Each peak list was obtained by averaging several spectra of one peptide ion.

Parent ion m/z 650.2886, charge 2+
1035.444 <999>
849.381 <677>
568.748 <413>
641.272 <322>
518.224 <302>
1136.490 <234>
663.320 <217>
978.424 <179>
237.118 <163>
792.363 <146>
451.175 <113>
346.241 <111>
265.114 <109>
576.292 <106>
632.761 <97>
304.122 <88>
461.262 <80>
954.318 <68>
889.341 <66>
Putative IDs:
1) YTGEGESDDAKK, 0.99
Modifications: none
Formula: C53H82N14O24
Monoisotopic mass: 1298.5626 Da
Order not shown by the fragments: A10-K12
Assignments:
  237.12 a2
  265.11 b2
  304.12 b3-H2O
  346.24 y3
  451.18 b4
  461.26 y4
  518.22 y10++
  568.75 y11++
  576.29 y5
  641.27 p-H2O++
  663.32 y6
  792.36 y7
  849.38 y8
  954.32 b9
  978.42 y9
  1035.44 y10
  1136.49 y11

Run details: The biological material was derived from Zea mays. Spectra were acquired by CID fragmentation.